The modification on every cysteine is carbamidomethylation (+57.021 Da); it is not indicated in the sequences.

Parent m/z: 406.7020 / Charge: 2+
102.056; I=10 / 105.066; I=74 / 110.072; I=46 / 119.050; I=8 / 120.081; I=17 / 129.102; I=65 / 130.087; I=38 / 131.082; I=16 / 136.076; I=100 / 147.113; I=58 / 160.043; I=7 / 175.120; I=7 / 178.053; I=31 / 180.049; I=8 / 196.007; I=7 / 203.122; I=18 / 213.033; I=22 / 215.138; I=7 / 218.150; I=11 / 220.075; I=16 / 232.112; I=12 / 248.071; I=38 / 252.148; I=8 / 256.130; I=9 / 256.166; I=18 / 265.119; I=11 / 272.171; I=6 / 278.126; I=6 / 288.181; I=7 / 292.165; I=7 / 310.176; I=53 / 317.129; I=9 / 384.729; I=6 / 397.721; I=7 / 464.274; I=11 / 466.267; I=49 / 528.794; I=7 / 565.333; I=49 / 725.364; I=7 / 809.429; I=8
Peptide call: SCVGVYK, 99%
PTMs: only the fixed ones | Molecular formula: C35H57N9O11S | Theoretical neutral mass: 811.3898 Da | Error: -0.5 ppm | Share of listed intensity explained: 57% | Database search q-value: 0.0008 | Peptide ends: one end was not made by the enzyme | Order taken from the database: G4-V5
What each peak is: Y immonium at 136.076, y1-H2O at 129.102, y1 at 147.113, y2 at 310.176, y5 at 565.333, y4 at 466.267, y1-NH3 at 130.087, b2 at 248.071, int VGV at 256.166, a2 at 220.075, int CVG at 317.129, y6 at 725.364, y2-H2O at 292.165

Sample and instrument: Protease: trypsin. Acquired on Q Exactive with HCD.